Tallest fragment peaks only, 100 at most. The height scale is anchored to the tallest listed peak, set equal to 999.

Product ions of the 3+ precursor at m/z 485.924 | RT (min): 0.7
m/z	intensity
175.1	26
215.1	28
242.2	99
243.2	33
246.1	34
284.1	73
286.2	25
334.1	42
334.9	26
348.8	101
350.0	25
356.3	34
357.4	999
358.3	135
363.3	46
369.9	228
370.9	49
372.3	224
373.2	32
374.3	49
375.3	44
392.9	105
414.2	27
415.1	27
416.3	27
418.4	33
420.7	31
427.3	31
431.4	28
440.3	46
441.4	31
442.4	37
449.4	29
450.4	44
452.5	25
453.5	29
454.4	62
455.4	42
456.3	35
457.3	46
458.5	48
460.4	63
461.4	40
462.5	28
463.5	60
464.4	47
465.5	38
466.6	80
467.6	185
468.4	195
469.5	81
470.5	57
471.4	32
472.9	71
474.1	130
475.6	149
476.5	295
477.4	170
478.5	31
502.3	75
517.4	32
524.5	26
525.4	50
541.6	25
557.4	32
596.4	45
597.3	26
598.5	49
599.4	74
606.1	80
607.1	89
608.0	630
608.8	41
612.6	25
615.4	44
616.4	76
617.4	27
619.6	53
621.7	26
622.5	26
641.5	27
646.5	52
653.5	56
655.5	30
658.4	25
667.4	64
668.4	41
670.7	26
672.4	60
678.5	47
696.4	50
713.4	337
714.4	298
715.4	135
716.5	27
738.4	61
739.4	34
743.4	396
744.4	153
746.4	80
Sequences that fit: {"LKPADFAPNQQAR": "confident"}
Share of listed intensity explained: 41% | Bonds covered: 9 of 12 | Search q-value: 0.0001
Ions assigned: {"y1": 175.1, "b2": 242.2, "y2": 246.1, "y6++": 357.4, "b7++": 372.3, "y3": 374.3, "y7++": 392.9, "y8++": 466.6, "y4": 502.3, "b5": 525.4, "b11++": 606.1, "y11++": 608.0, "y5": 616.4, "y5 M+1": 617.4, "b6": 672.4, "y6": 713.4, "b7": 743.4, "b7 M+1": 744.4}

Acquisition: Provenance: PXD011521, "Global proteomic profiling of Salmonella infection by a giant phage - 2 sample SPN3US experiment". Enzyme: trypsin. Instrument of acquisition: LTQ Orbitrap Velos. The fragment scans are low resolution (about ±0.5 m/z).